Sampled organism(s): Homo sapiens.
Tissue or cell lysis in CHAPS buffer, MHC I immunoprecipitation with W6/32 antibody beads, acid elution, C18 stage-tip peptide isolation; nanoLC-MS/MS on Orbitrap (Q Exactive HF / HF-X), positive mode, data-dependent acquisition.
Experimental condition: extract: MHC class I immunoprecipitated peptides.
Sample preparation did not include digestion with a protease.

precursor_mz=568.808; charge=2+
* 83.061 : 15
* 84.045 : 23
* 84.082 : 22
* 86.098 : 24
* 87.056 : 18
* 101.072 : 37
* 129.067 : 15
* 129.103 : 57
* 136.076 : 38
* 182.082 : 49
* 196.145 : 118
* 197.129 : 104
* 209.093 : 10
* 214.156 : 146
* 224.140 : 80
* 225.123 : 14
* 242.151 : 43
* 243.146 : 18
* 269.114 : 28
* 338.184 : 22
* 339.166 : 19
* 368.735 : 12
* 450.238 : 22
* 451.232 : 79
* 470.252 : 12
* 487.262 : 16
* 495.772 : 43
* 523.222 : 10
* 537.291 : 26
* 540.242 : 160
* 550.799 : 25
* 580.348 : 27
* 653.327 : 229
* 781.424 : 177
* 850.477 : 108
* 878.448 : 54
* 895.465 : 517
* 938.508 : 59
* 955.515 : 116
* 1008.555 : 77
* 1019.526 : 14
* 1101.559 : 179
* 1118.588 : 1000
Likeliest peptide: QLNKIRDSY - 99%
Mods: none
Formula: C49H81N15O16
Calculated mass: 1135.5986 Da
Bonds covered: 7 of 8
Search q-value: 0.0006
Stretches of unproven order: R6-D7
Identified fragments: 182.082 = y1 | 269.114 = y2 | 540.242 = y4 | 653.327 = y5 | 781.424 = y6 | 895.465 = y7 | 1008.555 = y8 | 242.151 = b2 | 523.222 = y4-NH3 | 878.448 = y7-NH3 | 495.772 = y8-H2O^2 | 224.140 = b2-H2O | 225.123 = b2-NH3 | 338.184 = b3-H2O | 339.166 = b3-NH3 | 580.348 = b5-NH3 | 938.508 = b8-NH3 | 101.072 = a1 | 214.156 = a2 | 243.146 = int. NK | 84.045 = imm(Q-NH3) | 84.082 = imm(K-NH3) | 86.098 = imm(L/I) | 87.056 = imm(N) | 136.076 = imm(Y)